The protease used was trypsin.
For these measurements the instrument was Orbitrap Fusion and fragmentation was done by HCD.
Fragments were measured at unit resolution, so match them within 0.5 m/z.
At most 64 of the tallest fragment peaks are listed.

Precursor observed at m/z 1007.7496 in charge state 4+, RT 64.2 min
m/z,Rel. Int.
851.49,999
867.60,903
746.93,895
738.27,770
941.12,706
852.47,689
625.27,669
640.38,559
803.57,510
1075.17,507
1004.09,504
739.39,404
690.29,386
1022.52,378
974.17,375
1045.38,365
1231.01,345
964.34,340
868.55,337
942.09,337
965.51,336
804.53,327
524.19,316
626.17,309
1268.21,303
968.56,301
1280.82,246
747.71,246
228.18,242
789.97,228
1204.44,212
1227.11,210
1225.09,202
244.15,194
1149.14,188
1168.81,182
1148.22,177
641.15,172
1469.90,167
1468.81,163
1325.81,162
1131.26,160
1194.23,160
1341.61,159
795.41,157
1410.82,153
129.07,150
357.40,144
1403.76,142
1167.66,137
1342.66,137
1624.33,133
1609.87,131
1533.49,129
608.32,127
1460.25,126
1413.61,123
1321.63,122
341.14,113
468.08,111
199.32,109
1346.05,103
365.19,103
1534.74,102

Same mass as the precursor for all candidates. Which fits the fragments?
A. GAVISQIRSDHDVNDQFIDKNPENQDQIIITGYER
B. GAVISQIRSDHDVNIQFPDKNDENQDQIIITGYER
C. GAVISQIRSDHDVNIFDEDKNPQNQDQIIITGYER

The answer is B, GAVISQIRSDHDVNIQFPDKNDENQDQIIITGYER. Looking at matched b and y ions, we get 22 for A, 24 for B and 20 for C.

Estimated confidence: 99%
Explained peaks: 129.07 [b2], 228.18 [b3], 341.14 [b4], 524.19 [y4], 608.32 [y5-NH3], 625.27 [y5], 626.17 [y5 isotope], 640.38 [b12²⁺], 690.29 [b13²⁺], 738.27 [y6], 739.39 [y6 isotope], 746.93 [b14²⁺], 789.97 [y13²⁺], 803.57 [b15²⁺], 851.49 [y7], 852.47 [y7 isotope], 867.60 [b16²⁺], 941.12 [b17²⁺], 964.34 [y8], 968.56 [y16²⁺], 1022.52 [b27³⁺], 1148.22 [y19²⁺], 1325.81 [y22²⁺], 1468.81 [b26²⁺]